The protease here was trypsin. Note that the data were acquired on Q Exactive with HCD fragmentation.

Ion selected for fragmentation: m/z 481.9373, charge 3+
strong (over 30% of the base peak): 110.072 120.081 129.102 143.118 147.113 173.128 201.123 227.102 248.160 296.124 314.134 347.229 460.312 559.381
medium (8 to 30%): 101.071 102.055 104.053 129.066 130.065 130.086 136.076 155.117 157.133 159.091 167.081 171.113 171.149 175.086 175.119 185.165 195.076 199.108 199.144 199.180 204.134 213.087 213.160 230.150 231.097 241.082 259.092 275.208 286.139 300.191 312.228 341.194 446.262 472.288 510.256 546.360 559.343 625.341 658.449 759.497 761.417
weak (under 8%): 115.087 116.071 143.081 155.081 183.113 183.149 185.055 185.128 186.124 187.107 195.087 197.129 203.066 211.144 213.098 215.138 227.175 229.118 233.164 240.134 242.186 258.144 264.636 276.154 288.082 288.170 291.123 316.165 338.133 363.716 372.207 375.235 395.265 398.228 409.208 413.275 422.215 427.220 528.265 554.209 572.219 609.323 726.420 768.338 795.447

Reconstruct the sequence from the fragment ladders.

The uncharged mass of the precursor at m/z 481.9373 (3+) is 1442.790 Da.

The y-ion series, read from the C-terminus, with a start of 19.018 (water plus a proton):
y1 147.113: +128.095 = K
y2 248.160: +101.047 = T
y3 347.229: +99.069 = V
y4 460.312: +113.083 = L/I
y5 559.381: +99.069 = V
y6 658.449: +99.068 = V
y7 759.497: +101.048 = T
Gap from the last y ion to MH+: 684.30 = a gap that this step does not resolve

b fragments, read from the N-terminus, starting with one proton (1.007):
b2 259.092: +258.085 = tentatively E + E
b(n) 572.219: +313.127 = a gap that this step does not resolve

The complement of y 759.497 lies 113.09 from b 572.219: L/I

Reading, N- to C-terminus: (258.085 Da)(313.127 Da)LTVVLVTK (unresolved stretches are given as masses). L stands for leucine or isoleucine, which have the same mass.

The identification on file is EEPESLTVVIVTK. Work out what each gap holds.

258.085 Da is EE, whose residues add up to 258.085.
313.127 Da is PES, whose residues add up to 313.127.
The whole peptide comes to 1442.787 Da, against 1442.790 measured.

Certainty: very strong
Peak labels: a1 (102.055), y2-NH3 2+ (116.071), y1-H2O (129.102), y1-NH3 (130.086), y1 (147.113), y2-H2O (230.150), a2 (231.097), b2-H2O (241.082), y2 (248.160), b2 (259.092), int PES-H2O (296.124), int TVV (300.191), int VVI (312.228), int PES (314.134), b3-H2O (338.133), y3 (347.229), int LTVV (413.275), int PESL (427.220), y4 (460.312), int PESLT (528.265), b5-H2O (554.209), y5 (559.381), b5 (572.219), y6 (658.449), y7 (759.497), b7-H2O (768.338)